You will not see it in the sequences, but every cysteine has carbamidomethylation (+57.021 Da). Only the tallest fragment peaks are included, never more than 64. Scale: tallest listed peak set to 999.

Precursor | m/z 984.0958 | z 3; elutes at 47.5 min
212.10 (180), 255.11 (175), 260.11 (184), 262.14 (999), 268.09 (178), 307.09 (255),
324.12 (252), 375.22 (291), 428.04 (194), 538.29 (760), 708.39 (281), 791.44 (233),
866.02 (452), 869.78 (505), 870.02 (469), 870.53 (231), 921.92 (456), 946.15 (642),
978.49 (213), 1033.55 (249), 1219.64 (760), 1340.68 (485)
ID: no reliable match
Measured neutral mass: 2949.266 Da

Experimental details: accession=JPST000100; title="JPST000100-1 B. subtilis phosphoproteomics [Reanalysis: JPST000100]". The sample was obtained from Bacillus subtilis. The sample: extract: phosphopeptide enrichment. Enzymatic digestion was performed using trypsin. Instrument of acquisition: TripleTOF 5600.